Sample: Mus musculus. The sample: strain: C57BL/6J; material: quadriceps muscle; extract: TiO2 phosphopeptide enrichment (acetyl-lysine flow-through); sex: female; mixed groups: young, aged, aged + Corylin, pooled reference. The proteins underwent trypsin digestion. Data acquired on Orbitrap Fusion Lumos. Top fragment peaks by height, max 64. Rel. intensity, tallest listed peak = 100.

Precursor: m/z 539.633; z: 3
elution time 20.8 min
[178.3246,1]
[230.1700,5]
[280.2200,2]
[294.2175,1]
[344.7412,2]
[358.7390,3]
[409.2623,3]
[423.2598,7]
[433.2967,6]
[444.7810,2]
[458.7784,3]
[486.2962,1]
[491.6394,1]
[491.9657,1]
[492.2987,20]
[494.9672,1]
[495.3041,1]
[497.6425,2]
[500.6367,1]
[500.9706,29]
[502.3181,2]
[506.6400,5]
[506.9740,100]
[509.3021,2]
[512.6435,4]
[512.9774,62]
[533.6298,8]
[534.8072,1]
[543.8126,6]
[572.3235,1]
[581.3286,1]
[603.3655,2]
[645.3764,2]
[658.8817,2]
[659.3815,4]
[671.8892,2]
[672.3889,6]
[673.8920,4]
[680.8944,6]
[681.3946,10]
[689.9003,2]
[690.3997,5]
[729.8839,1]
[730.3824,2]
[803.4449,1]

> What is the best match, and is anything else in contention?
#1 (+229.16)-K(+229.16)EEATS(+79.97)GK(+229.16) (prob. 95%)

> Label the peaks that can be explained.
  230.1700 whole tag
  294.2175 b1++
  358.7390 b2++
  423.2598 b3++
  433.2967 y2+
  458.7784 b4++
  502.3181 y3-H3PO4+
  506.9740 p-H3PO4+++
  509.3021 b5++
  533.6298 p-H2O+++
  543.8126 b6-H3PO4++
  572.3235 b7-H3PO4++
  603.3655 y4-H3PO4+
  803.4449 y6-H3PO4+

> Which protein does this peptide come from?
Myosin-2 (Myh2, G3UW82), residues 207 to 214; the same sequence is also encoded elsewhere (other genes: 2).

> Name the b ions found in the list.
b1, b2, b3, b4 and b5.